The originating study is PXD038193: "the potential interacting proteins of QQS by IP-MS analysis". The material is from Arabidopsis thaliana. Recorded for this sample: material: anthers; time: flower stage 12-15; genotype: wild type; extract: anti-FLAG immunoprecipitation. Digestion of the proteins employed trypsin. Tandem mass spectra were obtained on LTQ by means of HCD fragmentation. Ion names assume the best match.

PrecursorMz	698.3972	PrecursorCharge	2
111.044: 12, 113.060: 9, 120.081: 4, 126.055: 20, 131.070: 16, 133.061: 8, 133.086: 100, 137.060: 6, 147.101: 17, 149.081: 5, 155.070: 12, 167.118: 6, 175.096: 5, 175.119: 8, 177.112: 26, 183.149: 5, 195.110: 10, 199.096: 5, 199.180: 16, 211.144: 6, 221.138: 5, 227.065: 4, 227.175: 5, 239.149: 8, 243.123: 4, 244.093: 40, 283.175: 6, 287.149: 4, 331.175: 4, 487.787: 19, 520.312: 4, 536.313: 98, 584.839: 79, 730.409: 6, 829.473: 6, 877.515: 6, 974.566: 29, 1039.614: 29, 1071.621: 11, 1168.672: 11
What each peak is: y1 +R 175.12; y6 730.41; y7 +V 829.47; y9 +PL 1039.61; y9++ 520.31; b2 +DQ 244.09; b2-NH3 227.07
Top hit: DQLPLVLEALER
Probability correct: 90%
Runners-up: none in contention
PTMs: none
Theoretical neutral mass: 1394.7769 Da
Backbone bonds with an ion: 5 of 11
Residues the ladder does not order: D1-Q2, P4-L5, L7-E11
Another precursor seems to contribute: LIPPPSFEILLR/2 at m/z 697.93, with b2 227.18; y7 877.52; y8 974.57; y9 1071.62; y10 1168.67